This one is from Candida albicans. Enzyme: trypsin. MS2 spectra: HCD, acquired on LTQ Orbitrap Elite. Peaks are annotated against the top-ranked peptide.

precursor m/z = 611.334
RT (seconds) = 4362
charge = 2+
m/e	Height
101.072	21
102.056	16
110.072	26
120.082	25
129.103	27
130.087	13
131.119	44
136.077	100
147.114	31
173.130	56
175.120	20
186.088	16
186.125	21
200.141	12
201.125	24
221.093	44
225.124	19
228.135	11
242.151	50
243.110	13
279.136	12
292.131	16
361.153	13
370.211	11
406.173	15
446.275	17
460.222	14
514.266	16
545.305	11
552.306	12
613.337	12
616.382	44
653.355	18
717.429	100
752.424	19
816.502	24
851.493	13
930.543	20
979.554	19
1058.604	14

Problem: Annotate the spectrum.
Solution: 175.120 y1, 446.275 y4, 616.382 y6, 717.429 y7, 816.502 y8, 930.543 y9, 1058.604 y11, 221.093 b2, 292.131 b3, 406.173 b4, 173.130 int. VT-CO, 186.088 int. AN, 201.125 int. VT, 243.110 int. GAN, 136.077 Imm-Y

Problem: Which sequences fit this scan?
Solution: YGANVTGITLGR 0.99
Likely interfering peptide: LQQVVTYLEK (2+, m/z 610.85): 147.114 y1, 242.151 b2, 370.211 b3, 552.306 y4, 653.355 y5, 752.424 y6, 851.493 y7, 979.554 y8